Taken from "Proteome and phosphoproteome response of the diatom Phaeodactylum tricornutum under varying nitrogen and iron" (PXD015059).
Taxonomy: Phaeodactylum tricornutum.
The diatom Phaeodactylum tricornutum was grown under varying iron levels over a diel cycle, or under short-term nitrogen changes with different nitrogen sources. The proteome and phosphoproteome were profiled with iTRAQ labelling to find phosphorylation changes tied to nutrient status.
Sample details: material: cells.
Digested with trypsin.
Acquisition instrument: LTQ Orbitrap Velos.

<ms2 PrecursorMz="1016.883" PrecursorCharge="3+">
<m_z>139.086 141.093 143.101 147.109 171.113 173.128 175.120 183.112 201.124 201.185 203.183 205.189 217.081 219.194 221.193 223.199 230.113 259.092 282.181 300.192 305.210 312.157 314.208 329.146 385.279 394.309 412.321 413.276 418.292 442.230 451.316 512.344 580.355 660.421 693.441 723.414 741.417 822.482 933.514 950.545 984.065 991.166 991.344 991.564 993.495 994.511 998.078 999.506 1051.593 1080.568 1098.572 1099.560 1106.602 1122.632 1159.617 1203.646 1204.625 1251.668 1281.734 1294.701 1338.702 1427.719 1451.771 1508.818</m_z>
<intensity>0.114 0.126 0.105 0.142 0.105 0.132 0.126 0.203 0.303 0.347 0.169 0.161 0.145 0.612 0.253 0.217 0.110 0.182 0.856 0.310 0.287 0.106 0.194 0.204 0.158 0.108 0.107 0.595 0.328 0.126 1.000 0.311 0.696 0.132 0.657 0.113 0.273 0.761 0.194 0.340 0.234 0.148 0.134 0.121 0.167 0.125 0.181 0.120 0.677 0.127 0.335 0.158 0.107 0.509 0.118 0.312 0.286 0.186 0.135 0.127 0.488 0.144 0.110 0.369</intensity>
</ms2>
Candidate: VTVLVNDVEELTDIGLSEATQELEK(itraq8)
Confidence in the match: very strong
Mods: an iTRAQ 8-plex tag on K25; Chemical formula: C125[13C]7H222N31[15N]O49; Protein: ATP synthase epsilon chain, chloroplastic (atpE, A0T0D1); Residues: 74-98; Species: Phaeodactylum tricornutum; Residues the ladder does not order: V1-T2, N6-D7, V8-E10, L11-D13
Peak assignments: y(1)+ = 451.32, y(2)+ = 580.36, y(3)+ = 693.44, y(4)+ = 822.48, y(5)+ = 950.55, y(6)+ = 1051.59, y(7)+ = 1122.63, y(8)+ = 1251.67, y(9)+ = 1338.70, y(10)+ = 1451.77, y(11)+ = 1508.82, b(2)+ = 201.12, b(3)+ = 300.19, b(4)+ = 413.28, b(5)+ = 512.34, b(7)+ = 741.42, b(10)+ = 1098.57, b(13)+ = 1427.72, y(5)-NH3+ = 933.51, b(2)-H2O+ = 183.11, b(3)-H2O+ = 282.18, b(7)-H2O+ = 723.41, b(10)-H2O+ = 1080.57, b(12)-H2O+ = 1294.70, a(2)+ = 173.13, a(4)+ = 385.28, internal-IG = 171.11, internal-TD = 217.08, internal-TQ = 230.11, internal-EE = 259.09, internal-TVL = 314.21, internal-VND = 329.15, internal-LVND = 442.23, whole tag = 305.21